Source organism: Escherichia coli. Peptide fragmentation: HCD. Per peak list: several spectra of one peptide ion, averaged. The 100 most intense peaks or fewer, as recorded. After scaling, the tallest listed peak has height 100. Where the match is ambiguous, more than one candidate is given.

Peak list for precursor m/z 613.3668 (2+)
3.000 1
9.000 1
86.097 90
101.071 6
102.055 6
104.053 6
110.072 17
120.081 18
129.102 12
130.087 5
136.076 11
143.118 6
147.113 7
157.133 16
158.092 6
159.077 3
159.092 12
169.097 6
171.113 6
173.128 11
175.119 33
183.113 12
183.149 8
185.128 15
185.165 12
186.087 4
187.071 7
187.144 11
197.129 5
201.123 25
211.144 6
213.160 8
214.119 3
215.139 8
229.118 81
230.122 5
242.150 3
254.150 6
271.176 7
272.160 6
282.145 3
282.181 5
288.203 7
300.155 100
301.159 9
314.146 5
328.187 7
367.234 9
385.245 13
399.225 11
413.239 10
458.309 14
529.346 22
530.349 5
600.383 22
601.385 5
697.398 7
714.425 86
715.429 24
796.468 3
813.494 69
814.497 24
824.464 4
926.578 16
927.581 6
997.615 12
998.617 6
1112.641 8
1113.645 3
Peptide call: LDALVNAAGILR (0.99)
PTMs: none | Bonds covered: 10 of 11 | Organism: Escherichia coli | Order not shown by the fragments: G9-I10
Peak annotations: imm(L/I) (86.097), int. GI-CO (143.118), int. AL-CO (157.133), y1-NH3+ (158.092), int. DA-CO (159.077), int. GI (171.113), y1+ (175.119), int. AL (185.128), int. LV-CO (185.165), int. NA (186.087), int. DA (187.071), a2+ (201.123), int. LV (213.160), int. VN (214.119), b2+ (229.118), b2+ iso1 (230.122), int. AGI (242.150), y2-NH3+ (271.176), a3+ (272.160), b3-H2O+ (282.145), y2+ (288.203), b3+ (300.155), b3+ iso1 (301.159), int. NAAG (314.146), a4+ (385.245), int. DALV (399.225), b4+ (413.239), y4+ (458.309), y5+ (529.346), y5+ iso1 (530.349), y6+ (600.383), y6+ iso1 (601.385), y7+ (714.425), y7+ iso1 (715.429), y8-NH3+ (796.468), y8+ (813.494), y8+ iso1 (814.497), y9+ (926.578), y9+ iso1 (927.581), y10+ (997.615), y10+ iso1 (998.617), y11+ (1112.641), y11+ iso1 (1113.645)